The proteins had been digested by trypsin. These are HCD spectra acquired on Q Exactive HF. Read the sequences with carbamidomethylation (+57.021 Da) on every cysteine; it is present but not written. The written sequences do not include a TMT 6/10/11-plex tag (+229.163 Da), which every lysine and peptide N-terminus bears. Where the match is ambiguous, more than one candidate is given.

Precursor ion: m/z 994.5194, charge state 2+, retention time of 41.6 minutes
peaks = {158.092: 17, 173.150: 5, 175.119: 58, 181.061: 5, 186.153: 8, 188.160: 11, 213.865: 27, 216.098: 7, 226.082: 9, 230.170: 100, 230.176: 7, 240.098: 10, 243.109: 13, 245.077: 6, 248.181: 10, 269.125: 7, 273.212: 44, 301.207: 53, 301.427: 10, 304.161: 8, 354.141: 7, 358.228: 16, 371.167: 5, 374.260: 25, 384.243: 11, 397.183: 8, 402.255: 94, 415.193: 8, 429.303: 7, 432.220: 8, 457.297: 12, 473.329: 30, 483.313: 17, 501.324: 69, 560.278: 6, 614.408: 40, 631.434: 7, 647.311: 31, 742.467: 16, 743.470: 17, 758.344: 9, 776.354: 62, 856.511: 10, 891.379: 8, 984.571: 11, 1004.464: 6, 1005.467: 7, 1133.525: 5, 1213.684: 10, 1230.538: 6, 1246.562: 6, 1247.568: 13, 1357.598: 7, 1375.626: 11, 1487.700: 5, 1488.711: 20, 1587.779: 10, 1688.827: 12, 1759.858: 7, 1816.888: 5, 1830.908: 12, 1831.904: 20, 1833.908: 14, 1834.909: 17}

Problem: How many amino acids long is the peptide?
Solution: It has 15 residues.

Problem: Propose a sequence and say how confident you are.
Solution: ATVLQNQLDESQQER
Match confidence: 99%

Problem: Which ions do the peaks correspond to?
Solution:
175.119  y1+
304.161  y2+
432.220  y3+
560.278  y4+
647.311  y5+
776.354  y6+
891.379  y7+
1004.464  y8+
1246.562  y10+
1487.700  y12+
301.207  b1+
402.255  b2+
501.324  b3+
614.408  b4+
742.467  b5+
856.511  b6+
984.571  b7+
158.092  y1-NH3+
415.193  y3-NH3+
758.344  y6-H2O+
1357.598  y11-NH3+
384.243  b2-H2O+
483.313  b3-H2O+
273.212  a1+
374.260  a2+
473.329  a3+
216.098  internal-SQ
243.109  internal-QN
245.077  internal-DE
371.167  internal-QNQ
230.170  tag ion
1005.467  y8+ M+1

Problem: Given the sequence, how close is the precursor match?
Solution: Against the calculated m/z of 994.5159, the error is +3.5 ppm.

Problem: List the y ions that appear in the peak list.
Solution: y1, y2, y3, y4, y5, y6, y7, y8, y10 and y12.

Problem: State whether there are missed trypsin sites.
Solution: It has none.